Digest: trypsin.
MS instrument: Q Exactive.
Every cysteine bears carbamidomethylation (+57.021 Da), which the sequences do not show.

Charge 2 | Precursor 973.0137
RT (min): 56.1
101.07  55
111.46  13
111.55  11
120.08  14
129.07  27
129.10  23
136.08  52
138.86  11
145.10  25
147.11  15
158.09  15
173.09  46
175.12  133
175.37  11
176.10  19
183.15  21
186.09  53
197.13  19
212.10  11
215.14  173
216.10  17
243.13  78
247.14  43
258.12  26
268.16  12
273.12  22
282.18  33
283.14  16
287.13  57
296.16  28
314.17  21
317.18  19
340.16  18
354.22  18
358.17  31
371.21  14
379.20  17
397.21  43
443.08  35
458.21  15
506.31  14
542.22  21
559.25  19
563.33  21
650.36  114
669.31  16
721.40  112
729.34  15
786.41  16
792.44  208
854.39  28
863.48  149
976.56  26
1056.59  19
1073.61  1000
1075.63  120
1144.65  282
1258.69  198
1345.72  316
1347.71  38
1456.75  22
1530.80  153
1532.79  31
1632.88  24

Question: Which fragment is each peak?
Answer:
  175.12 y1
  506.31 y4
  563.33 y5
  650.36 y6
  721.40 y7
  792.44 y8
  863.48 y9
  976.56 y10
  1073.61 y11
  1144.65 y12
  1258.69 y13
  1345.72 y14
  1530.80 y16
  243.13 b2
  314.17 b3
  158.09 y1-NH3
  1056.59 y11-NH3
  1456.75 y15-NH3
  296.16 b3-H2O
  397.21 b4-H2O
  669.31 b7-H2O
  854.39 b9-H2O
  215.14 a2
  129.07 internal-GA
  145.10 internal-AT-CO
  173.09 internal-AT
  186.09 internal-GQ
  216.10 internal-QS
  273.12 internal-GQS
  282.18 internal-APL
  287.13 internal-TGQ
  358.17 internal-ATGQ
  101.07 immonium Q
  120.08 immonium F

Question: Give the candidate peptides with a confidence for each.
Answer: EIATGQSNAPLAAASGAFIR, 99%

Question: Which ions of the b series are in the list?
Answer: b2 and b3.